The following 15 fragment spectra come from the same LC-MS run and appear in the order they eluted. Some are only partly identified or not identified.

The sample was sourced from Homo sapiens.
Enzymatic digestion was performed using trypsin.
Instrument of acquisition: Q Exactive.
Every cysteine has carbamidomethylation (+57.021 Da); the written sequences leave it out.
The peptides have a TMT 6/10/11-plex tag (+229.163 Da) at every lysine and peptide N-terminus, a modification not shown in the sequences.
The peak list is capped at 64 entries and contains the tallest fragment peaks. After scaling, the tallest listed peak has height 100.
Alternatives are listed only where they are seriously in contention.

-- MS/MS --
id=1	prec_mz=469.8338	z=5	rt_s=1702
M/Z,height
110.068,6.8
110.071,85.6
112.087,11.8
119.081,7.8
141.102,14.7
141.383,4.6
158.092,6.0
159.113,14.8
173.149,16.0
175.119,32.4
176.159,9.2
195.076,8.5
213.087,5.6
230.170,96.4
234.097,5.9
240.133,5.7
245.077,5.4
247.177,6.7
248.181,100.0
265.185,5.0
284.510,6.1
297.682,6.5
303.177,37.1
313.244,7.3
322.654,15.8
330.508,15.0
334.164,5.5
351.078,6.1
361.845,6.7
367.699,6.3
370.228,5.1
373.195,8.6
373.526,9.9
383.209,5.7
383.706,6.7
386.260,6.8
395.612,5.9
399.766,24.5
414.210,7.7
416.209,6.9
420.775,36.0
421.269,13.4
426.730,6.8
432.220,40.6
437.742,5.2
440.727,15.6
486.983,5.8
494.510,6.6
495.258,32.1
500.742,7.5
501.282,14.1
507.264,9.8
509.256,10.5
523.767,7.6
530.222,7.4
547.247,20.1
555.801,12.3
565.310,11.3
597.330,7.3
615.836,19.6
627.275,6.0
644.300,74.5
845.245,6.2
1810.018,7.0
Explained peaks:
y1: 175.119
y2: 303.177
y3: 432.220
y4: 547.247
y5: 644.300
y5++: 322.654
y6++: 501.282
y7++: 565.310
y8++: 615.836
y1-NH3: 158.092
y3-H2O: 414.210
y4-NH3: 530.222
y5-NH3: 627.275
b6-H3PO4++: 383.706
b7-H3PO4++: 440.727
b8-H3PO4++: 509.256
H immonium: 110.071
R-NH3 immonium: 112.087
cleaved tag: 230.170
Best match: S[Phospho]VSHGSNHTQKPDEQR
Match probability: 0.40
Alternatives: SVS[Phospho]HGSNHTQKPDEQR (0.30); SVSHGS[Phospho]NHTQKPDEQR (0.25)
Precursor neutral mass: 2344.133 Da

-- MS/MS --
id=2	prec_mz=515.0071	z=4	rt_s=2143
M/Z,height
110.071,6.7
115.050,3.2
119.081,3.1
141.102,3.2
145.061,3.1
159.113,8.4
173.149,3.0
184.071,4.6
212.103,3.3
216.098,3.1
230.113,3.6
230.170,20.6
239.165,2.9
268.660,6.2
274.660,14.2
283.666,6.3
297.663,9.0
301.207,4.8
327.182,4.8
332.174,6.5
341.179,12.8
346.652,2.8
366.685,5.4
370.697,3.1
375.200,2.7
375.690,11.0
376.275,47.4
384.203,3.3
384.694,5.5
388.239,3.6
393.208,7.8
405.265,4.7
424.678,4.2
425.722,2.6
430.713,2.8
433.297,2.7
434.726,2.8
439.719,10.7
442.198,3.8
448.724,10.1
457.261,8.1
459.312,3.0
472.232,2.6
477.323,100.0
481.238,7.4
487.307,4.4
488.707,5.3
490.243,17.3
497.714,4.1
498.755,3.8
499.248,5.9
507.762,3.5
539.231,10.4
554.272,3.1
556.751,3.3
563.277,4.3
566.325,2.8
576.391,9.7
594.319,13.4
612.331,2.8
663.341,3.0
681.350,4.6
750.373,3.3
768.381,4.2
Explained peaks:
y1: 376.275
y2: 477.323
y2++: 239.165
y3: 576.391
b1: 301.207
b2: 388.239
b4++: 346.652
b7++: 497.714
y2-H2O: 459.312
b3-H3PO4: 457.261
b4-H3PO4: 594.319
b4-H3PO4++: 297.663
b5-H3PO4: 681.350
b5-H3PO4++: 341.179
b6-H3PO4: 768.381
b6-H3PO4++: 384.694
b6-H2O++: 424.678
b7-H3PO4++: 448.724
b7-H2O++: 488.707
b8-H3PO4++: 499.248
b8-H2O++: 539.231
b9-H3PO4++: 563.277
GG internal: 115.050
GS internal: 145.061
QT-H2O internal: 212.103
SQ internal: 216.098
QT internal: 230.113
H immonium: 110.071
cleaved tag: 230.170
Best match: ASS[Phospho]HSSQTQGGGSVTK
Match probability: 0.85
Alternatives: AS[Phospho]SHSSQTQGGGSVTK (0.05); ASSHS[Phospho]SQTQGGGSVTK (0.05)
Formula: C75[13C]8H140N23[15N]2O33P | Cleavages seen: 7 of 15 | Precursor neutral mass: 2055.999 Da

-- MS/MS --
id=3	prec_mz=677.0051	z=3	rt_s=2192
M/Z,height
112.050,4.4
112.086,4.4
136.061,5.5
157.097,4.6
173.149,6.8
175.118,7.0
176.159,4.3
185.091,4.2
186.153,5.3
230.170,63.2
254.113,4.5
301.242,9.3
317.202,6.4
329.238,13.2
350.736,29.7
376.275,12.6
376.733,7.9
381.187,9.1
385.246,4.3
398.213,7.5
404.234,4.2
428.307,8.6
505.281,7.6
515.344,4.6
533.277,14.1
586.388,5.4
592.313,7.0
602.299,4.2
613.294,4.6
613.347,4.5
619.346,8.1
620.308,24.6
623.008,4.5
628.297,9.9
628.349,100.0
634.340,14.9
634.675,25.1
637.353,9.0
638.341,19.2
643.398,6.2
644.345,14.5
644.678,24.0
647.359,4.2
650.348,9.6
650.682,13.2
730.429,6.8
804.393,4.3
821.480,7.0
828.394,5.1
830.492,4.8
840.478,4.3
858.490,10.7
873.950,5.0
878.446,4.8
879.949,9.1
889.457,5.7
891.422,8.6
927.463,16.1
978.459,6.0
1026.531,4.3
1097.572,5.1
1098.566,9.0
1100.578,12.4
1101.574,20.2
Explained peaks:
y1: 376.275
y4++: 350.736
b1: 317.202
b2: 404.234
b3: 533.277
b4: 620.308
b6: 804.393
b7: 891.422
b8: 978.459
y3-NH3: 586.388
y5-H3PO4++: 385.246
b4-H2O: 602.299
a3: 505.281
a4: 592.313
prec-H3PO4+++: 644.345
R-NH3 immonium: 112.086
cleaved tag: 230.170
prec-H3PO4+++ isotope: 644.678
Best match: SSESPSSSPSS[Phospho]PARK
Match probability: 0.90
Formula: C75[13C]8H140N21[15N]2O33P | Cleavages seen: 9 of 14 | Precursor neutral mass: 2027.993 Da

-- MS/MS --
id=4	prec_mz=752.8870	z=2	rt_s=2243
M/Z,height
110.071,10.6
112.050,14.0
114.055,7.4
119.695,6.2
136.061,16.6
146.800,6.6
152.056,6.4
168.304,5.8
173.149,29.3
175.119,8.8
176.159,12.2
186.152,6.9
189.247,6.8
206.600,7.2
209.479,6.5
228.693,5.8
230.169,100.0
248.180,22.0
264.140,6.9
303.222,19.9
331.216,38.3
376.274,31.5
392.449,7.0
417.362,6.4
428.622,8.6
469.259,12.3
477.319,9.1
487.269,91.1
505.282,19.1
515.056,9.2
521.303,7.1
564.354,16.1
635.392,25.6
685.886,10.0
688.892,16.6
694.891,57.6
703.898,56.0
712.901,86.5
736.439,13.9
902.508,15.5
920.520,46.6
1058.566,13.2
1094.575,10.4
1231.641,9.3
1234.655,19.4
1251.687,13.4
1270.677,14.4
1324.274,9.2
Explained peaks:
y1: 376.274
y2: 477.319
y3: 564.354
y4: 635.392
y5: 736.439
y7: 920.520
b1: 331.216
y7-H2O: 902.508
b3-H3PO4: 487.269
a1: 303.222
prec-H3PO4++: 703.898
cleaved tag: 230.169
Best match: TSS[Phospho]PSTASTK
Match probability: 0.60
Alternatives: TSSPS[Phospho]TASTK (0.30); TS[Phospho]SPSTASTK (0.05)
Precursor neutral mass: 1503.759 Da

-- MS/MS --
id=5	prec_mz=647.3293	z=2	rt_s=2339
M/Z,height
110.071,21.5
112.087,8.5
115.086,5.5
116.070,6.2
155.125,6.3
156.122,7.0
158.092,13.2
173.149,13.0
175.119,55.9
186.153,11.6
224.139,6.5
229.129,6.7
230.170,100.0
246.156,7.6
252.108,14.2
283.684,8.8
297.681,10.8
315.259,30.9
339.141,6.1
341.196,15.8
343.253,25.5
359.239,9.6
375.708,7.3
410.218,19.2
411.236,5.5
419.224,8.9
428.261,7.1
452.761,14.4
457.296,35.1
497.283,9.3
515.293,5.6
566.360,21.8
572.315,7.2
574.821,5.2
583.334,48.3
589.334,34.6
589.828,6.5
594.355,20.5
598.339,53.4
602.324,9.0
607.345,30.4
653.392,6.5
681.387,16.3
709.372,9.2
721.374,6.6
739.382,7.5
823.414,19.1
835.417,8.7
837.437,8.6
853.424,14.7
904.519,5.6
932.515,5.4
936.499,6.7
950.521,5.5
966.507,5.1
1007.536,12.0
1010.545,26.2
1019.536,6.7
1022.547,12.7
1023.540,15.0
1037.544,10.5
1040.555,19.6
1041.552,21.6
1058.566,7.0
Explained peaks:
y1: 175.119
y2: 246.156
y3: 359.239
b1: 343.253
b2: 457.296
b3: 594.355
b4: 681.387
b4++: 341.196
y1-NH3: 158.092
y2-NH3: 229.129
y4-H3PO4: 428.261
y5-H3PO4: 515.293
y6-H3PO4: 602.324
y7-H3PO4: 739.382
y8-H3PO4: 853.424
b5-H2O++: 375.708
b6-H3PO4: 837.437
b6-H3PO4++: 419.224
b7-H3PO4: 950.521
a1: 315.259
a3: 566.360
a4: 653.392
prec-H3PO4++: 598.339
NH internal: 252.108
NHS internal: 339.141
H immonium: 110.071
R-NH3 immonium: 112.087
cleaved tag: 230.170
Best match: INHSSS[Phospho]LAR
Match probability: 0.80
Alternatives: INHSS[Phospho]SLAR (0.20)
Precursor neutral mass: 1292.644 Da

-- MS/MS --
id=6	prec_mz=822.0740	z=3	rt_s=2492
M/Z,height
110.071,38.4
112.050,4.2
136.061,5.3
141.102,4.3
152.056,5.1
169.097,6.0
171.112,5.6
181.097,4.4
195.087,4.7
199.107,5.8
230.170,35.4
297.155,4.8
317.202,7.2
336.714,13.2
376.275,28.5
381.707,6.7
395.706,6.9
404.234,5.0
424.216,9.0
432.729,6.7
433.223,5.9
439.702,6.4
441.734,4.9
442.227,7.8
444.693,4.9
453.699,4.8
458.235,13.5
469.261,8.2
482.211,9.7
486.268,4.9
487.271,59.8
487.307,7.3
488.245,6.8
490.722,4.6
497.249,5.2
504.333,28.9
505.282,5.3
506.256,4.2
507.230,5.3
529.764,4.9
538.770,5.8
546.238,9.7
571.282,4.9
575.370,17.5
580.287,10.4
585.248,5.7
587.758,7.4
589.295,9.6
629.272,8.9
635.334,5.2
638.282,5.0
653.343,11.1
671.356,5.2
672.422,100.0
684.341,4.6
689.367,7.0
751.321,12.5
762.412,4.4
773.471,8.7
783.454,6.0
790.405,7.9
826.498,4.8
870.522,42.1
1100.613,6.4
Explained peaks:
y1: 376.275
y2: 504.333
y3: 575.370
y4: 672.422
y4++: 336.714
y5: 773.471
y6: 870.522
y8: 1100.613
b1: 317.202
b2: 404.234
b3: 585.248
b6++: 453.699
b7++: 482.211
b8++: 546.238
y2-NH3: 487.307
b3-H3PO4: 487.271
b5-H3PO4: 671.356
b5-H2O: 751.321
b6-H2O++: 444.693
b7-H3PO4++: 433.223
b8-H3PO4++: 497.249
b9-H2O++: 587.758
b10-H2O++: 638.282
b12-H3PO4++: 684.341
PA-CO internal: 141.102
PA internal: 169.097
PT-CO internal: 171.112
PT-H2O internal: 181.097
HG internal: 195.087
PT internal: 199.107
PAQ internal: 297.155
PSHGQ internal: 507.230
H immonium: 110.071
cleaved tag: 230.170
Best match: SST[Phospho]PSHGQTTATEPTPAQK
Match probability: 0.90
Alternatives: SSTPS[Phospho]HGQTTATEPTPAQK (0.05)
Formula: C95[13C]8H169N26[15N]2O39P | Cleavages seen: 13 of 18 | Precursor neutral mass: 2463.200 Da

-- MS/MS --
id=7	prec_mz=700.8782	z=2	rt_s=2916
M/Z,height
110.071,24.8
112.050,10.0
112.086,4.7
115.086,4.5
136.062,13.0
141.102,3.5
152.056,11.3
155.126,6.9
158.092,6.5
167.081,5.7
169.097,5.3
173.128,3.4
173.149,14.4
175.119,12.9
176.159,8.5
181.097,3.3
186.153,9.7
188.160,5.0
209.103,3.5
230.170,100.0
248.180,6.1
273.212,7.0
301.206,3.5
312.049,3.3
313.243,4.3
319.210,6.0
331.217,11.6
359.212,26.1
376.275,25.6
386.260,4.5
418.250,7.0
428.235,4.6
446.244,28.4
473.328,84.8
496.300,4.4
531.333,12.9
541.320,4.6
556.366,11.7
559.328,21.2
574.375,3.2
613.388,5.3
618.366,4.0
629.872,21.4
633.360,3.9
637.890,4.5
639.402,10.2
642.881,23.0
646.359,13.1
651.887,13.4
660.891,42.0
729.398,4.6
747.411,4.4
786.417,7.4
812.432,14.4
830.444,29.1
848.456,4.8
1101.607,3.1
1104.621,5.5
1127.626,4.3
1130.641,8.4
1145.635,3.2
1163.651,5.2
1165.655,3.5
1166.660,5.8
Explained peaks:
y1: 376.275
y2: 473.328
b1: 359.212
b2: 446.244
b3: 559.328
b4: 646.359
b5: 747.411
y3-H3PO4: 556.366
b2-H2O: 428.235
b3-H2O: 541.320
b5-H2O: 729.398
b6-H3PO4: 830.444
a1: 331.217
a2: 418.250
a3: 531.333
a4: 618.366
prec-H3PO4++: 651.887
cleaved tag: 230.170
Best match: ESISTT[Phospho]PK
Match probability: 0.80
Alternatives: ESIST[Phospho]TPK (0.15)
Precursor neutral mass: 1399.742 Da

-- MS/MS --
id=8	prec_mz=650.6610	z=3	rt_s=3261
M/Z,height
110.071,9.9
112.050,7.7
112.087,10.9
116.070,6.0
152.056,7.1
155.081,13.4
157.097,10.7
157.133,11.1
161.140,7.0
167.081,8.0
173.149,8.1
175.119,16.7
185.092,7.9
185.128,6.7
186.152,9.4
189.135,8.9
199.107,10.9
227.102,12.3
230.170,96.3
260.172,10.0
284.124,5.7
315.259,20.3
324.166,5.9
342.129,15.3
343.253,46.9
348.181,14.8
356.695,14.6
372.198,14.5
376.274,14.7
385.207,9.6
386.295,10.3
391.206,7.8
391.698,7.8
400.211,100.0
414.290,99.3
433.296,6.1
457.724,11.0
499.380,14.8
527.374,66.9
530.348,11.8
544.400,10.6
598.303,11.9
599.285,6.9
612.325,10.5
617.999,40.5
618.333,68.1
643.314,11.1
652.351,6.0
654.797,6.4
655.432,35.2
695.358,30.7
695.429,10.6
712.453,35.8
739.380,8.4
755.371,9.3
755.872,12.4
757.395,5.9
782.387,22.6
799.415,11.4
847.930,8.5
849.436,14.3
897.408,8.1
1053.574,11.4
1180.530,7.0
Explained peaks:
y1: 175.119
b1: 343.253
b2: 414.290
b3: 527.374
b4: 655.432
b5: 712.453
b8: 1053.574
y3-H3PO4: 372.198
y6-H3PO4++: 356.695
y7-H3PO4: 799.415
y7-H3PO4++: 400.211
y8-H3PO4++: 457.724
y11-H3PO4++: 599.285
y14-H3PO4++: 755.371
b5-NH3: 695.429
a1: 315.259
a2: 386.295
a3: 499.380
prec-H3PO4+++: 617.999
GP internal: 155.081
SP-CO internal: 157.097
AI-CO internal: 157.133
SP-H2O internal: 167.081
SP internal: 185.092
AI internal: 185.128
PE-CO internal: 199.107
PE internal: 227.102
GPE internal: 284.124
PED internal: 342.129
R-NH3 immonium: 112.087
cleaved tag: 230.170
prec-H3PO4+++ isotope: 618.333
y14-H3PO4++ isotope: 755.872
Best match: LAIQGPEDSPSRQS[Phospho]R
Match probability: 0.70
Alternatives: LAIQGPEDSPS[Phospho]RQSR (0.25)
Precursor neutral mass: 1948.961 Da

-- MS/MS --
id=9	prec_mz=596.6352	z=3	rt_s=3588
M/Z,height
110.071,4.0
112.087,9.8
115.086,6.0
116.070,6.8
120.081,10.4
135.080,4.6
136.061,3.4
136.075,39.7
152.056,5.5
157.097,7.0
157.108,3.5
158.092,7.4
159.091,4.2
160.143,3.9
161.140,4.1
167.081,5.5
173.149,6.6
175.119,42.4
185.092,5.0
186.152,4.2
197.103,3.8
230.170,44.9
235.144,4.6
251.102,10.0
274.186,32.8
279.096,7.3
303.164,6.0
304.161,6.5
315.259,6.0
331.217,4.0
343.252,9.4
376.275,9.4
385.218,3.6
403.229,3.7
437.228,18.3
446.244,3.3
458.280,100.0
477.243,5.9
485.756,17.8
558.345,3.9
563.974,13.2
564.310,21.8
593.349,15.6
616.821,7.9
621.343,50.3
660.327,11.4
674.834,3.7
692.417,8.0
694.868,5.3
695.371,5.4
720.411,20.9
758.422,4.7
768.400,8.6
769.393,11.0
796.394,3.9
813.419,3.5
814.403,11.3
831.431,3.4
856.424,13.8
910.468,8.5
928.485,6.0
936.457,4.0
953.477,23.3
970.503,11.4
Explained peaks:
y1: 175.119
y2: 274.186
y3: 403.229
b1: 343.252
b2: 458.280
b3: 621.343
b4: 720.411
y1-H2O: 157.108
y1-NH3: 158.092
y3-H2O: 385.218
y8-H3PO4++: 437.228
y9-H3PO4: 970.503
y9-H3PO4++: 485.756
y11-H3PO4++: 616.821
a1: 315.259
a3: 593.349
a4: 692.417
prec-H3PO4+++: 563.974
PS-CO internal: 157.097
PS-H2O internal: 167.081
PS internal: 185.092
DY-CO internal: 251.102
DY internal: 279.096
R-NH3 immonium: 112.087
Y immonium: 136.075
cleaved tag: 230.170
prec-H3PO4+++ isotope: 564.310
Best match: LDYVPSS[Phospho]ASREVR
Match probability: 0.35
Alternatives: LDYVPS[Phospho]SASREVR (0.35); LDYVPSSAS[Phospho]REVR (0.30)
Precursor neutral mass: 1786.884 Da

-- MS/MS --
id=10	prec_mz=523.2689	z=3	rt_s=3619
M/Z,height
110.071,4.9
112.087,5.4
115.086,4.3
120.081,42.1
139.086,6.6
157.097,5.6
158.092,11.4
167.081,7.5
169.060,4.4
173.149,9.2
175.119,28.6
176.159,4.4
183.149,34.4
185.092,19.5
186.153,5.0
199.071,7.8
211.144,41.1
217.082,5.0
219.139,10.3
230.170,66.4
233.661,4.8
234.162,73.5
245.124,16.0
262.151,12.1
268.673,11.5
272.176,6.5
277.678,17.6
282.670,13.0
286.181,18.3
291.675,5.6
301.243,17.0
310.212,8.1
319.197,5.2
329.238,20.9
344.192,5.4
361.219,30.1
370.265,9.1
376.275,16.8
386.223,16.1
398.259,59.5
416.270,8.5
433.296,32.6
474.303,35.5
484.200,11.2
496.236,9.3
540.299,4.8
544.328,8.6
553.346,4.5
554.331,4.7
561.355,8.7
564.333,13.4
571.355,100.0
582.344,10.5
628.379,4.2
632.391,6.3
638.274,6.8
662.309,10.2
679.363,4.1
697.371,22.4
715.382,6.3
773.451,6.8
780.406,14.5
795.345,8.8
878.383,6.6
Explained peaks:
y1: 175.119
y2: 262.151
y3: 361.219
y4: 474.303
y5: 571.355
y5++: 286.181
y7: 773.451
b1: 329.238
b2: 496.236
b5: 795.345
y1-NH3: 158.092
y2-NH3: 245.124
y3-NH3: 344.192
y5-H2O: 553.346
y5-NH3: 554.331
b2-H3PO4: 398.259
b4-H3PO4: 582.344
b4-H2O: 662.309
b5-H3PO4: 697.371
b6-H2O: 878.383
a1: 301.243
PS-CO internal: 157.097
PS-H2O internal: 167.081
PL-CO internal: 183.149
PS internal: 185.092
DT-H2O internal: 199.071
PL internal: 211.144
DT internal: 217.082
PLV internal: 310.212
R-NH3 immonium: 112.087
cleaved tag: 230.170
Best match: VS[Phospho]PSDTTPLVSR
Match probability: 0.95
Formula: C61[13C]4H112N16[15N]O25P | Cleavages seen: 8 of 11 | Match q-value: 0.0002 | Precursor neutral mass: 1566.785 Da

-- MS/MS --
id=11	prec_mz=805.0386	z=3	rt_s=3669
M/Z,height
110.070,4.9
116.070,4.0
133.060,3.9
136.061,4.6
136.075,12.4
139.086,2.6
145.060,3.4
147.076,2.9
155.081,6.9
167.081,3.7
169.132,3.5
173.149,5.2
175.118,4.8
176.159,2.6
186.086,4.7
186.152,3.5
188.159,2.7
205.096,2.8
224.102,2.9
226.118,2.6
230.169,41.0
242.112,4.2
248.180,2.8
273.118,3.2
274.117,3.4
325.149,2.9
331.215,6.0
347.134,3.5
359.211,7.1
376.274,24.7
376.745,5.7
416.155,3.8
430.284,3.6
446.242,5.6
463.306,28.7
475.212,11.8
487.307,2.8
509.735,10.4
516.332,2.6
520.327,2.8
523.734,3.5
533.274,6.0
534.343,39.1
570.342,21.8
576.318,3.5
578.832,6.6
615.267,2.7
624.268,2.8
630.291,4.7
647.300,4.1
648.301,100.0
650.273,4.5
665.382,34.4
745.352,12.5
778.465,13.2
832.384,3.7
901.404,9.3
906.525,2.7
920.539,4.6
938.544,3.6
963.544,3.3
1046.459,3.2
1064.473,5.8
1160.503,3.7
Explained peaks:
y1: 376.274
y2: 463.306
y3: 534.343
y4: 665.382
y5: 778.465
y6: 906.525
y7: 963.544
b1: 359.211
b2: 446.242
b3: 533.274
b4: 648.301
b5: 745.352
b6: 832.384
y3-H2O: 516.332
b4-H2O: 630.291
b7-H3PO4: 901.404
b8-H3PO4: 1064.473
a1: 331.215
SG internal: 145.060
GQ internal: 186.086
SGQ internal: 273.118
Y immonium: 136.075
cleaved tag: 230.169
Best match: ESSDPSS[Phospho]YNSSGQLMASK
Match probability: 0.55
Alternatives: ESSDPSSYNS[Phospho]SGQLMASK (0.25); ESSDPSSYNSS[Phospho]GQLMASK (0.15)
Precursor neutral mass: 2412.094 Da

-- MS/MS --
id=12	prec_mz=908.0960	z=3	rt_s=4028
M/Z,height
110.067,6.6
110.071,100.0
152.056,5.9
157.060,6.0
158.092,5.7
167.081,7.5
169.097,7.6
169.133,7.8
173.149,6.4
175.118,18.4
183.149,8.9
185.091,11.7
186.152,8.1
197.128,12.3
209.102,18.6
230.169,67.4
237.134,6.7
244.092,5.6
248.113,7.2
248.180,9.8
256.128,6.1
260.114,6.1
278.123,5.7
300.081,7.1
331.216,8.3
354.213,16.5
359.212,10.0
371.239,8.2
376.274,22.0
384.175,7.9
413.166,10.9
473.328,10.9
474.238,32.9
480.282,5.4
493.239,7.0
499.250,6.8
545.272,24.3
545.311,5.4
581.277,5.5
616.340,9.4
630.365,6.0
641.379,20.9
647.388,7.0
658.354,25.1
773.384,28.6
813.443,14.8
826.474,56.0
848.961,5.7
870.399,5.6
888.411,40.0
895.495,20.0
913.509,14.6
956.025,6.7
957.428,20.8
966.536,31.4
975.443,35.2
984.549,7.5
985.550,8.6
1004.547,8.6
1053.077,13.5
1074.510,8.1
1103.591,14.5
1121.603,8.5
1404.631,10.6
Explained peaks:
y1: 175.118
y3: 371.239
y6: 616.340
y8: 826.474
y9: 913.509
y10: 984.549
y11: 1121.603
b1: 359.212
b2: 474.238
b3: 545.272
b4: 658.354
b5: 773.384
b6: 888.411
b7: 975.443
b8: 1074.510
y1-NH3: 158.092
y3-NH3: 354.213
y9-H2O: 895.495
y10-H2O: 966.536
y11-H2O: 1103.591
b6-H2O: 870.399
b7-H2O: 957.428
b12-H3PO4: 1404.631
a1: 331.216
a4: 630.365
SP-H2O internal: 167.081
PV-CO internal: 169.133
SP internal: 185.091
PV internal: 197.128
HA internal: 209.102
VH internal: 237.134
ASP internal: 256.128
H immonium: 110.071
cleaved tag: 230.169
y10 isotope: 985.550
Best match: EDALDDSVSSSS[Phospho]VHASPLASSPVR
Match probability: 0.35
Alternatives: EDALDDSVSSSSVHAS[Phospho]PLASSPVR (0.25); EDALDDSVSSS[Phospho]SVHASPLASSPVR (0.15); EDALDDSVSS[Phospho]SSVHASPLASSPVR (0.15)
Precursor neutral mass: 2721.266 Da

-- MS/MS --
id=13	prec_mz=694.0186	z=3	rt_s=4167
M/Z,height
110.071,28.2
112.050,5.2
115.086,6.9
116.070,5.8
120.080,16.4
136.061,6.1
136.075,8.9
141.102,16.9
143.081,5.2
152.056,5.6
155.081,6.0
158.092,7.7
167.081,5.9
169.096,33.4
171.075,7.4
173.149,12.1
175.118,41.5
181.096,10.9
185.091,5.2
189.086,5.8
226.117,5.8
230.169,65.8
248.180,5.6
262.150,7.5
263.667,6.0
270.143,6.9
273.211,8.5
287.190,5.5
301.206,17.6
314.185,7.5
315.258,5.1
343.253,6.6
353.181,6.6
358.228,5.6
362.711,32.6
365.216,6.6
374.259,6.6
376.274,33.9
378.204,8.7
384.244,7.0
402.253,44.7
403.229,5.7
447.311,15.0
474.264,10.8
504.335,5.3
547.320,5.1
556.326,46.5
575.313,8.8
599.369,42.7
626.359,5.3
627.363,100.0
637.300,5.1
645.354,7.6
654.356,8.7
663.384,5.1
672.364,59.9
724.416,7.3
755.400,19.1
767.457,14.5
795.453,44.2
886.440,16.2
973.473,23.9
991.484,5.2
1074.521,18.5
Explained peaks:
y1: 175.118
y3: 403.229
y4: 474.264
y5: 575.313
y6: 672.364
b1: 301.206
b2: 402.253
b4: 556.326
b5: 627.363
b6: 724.416
b7: 795.453
y1-NH3: 158.092
y6-H2O: 654.356
y7-H3PO4: 755.400
y7-H3PO4++: 378.204
y8-H3PO4: 886.440
y9-H3PO4: 973.473
y10-H3PO4: 1074.521
b2-H2O: 384.244
a1: 273.211
a2: 374.259
a5: 599.369
a7: 767.457
AP-CO internal: 141.102
PG internal: 155.081
AP internal: 169.096
TS-H2O internal: 171.075
TS internal: 189.086
PGA internal: 226.117
PTA internal: 270.143
cleaved tag: 230.169
Best match: ATPGAPALTSMT[Phospho]PTAVER
Match probability: 0.99
Formula: C83[13C]4H148N22[15N]O31PS | Cleavages seen: 11 of 17 | Precursor neutral mass: 2079.034 Da

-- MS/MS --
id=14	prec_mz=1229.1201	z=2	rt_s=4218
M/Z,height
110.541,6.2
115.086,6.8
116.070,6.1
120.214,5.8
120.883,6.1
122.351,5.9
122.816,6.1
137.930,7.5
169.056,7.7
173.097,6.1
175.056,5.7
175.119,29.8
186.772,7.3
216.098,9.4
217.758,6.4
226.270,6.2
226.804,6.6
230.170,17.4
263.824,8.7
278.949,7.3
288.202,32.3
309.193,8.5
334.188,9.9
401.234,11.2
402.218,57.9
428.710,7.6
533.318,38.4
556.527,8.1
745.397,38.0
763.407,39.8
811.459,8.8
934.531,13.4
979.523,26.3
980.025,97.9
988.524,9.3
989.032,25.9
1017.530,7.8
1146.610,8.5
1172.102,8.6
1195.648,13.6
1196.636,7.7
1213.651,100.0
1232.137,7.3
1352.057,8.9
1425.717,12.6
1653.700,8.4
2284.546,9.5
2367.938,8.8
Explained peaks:
y1: 175.119
y2: 288.202
y10: 1017.530
y12: 1213.651
y14: 1425.717
b2: 402.218
y12-H2O: 1195.648
y19-H3PO4++: 979.523
b7-H3PO4: 934.531
b9-H3PO4: 1146.610
AGS internal: 216.098
cleaved tag: 230.170
Best match: GDPPRLS[Phospho]PDPVAGSAVSQELR
Match probability: 0.90
Formula: C99[13C]4H171N29[15N]O37P | Cleavages seen: 6 of 20 | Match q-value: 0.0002 | Precursor neutral mass: 2456.226 Da

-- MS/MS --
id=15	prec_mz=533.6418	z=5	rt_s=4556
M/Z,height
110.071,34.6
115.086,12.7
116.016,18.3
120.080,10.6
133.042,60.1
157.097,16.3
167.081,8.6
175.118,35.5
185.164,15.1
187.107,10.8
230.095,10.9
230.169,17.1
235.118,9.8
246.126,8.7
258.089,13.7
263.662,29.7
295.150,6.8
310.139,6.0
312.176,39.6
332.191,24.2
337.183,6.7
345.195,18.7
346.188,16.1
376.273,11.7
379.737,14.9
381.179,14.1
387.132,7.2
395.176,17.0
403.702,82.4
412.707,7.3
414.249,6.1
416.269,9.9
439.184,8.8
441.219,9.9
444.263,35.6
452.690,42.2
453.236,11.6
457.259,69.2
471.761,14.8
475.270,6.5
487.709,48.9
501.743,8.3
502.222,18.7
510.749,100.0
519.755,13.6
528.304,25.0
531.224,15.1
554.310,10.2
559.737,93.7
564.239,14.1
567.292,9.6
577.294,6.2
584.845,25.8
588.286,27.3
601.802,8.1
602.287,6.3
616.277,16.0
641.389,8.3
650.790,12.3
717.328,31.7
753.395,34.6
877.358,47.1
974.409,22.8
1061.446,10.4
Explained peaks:
y1: 175.118
y2: 312.176
y3: 441.219
y4: 588.286
y5: 717.328
y6: 877.358
y6++: 439.184
y7: 974.409
y7++: 487.709
y8: 1061.446
y8++: 531.224
b5++: 395.176
b6++: 452.690
b7++: 502.222
b8++: 559.737
b9++: 616.277
y2-NH3: 295.150
b3-H3PO4: 457.259
b4-H3PO4: 554.310
b5-H3PO4++: 346.188
b6-H3PO4++: 403.702
b7-H3PO4++: 453.236
b8-H3PO4++: 510.749
b9-H3PO4++: 567.292
VS internal: 187.107
PC-CO internal: 230.095
PH internal: 235.118
PC internal: 258.089
PCE internal: 387.132
PHDVD internal: 564.239
H immonium: 110.071
F immonium: 120.080
C(cam) immonium: 133.042
cleaved tag: 230.169
Best match: SAS[Phospho]PHDVDLCLVSPCEFEHR
Match probability: 0.65
Alternatives: S[Phospho]ASPHDVDLCLVSPCEFEHR (0.30)
Precursor neutral mass: 2663.173 Da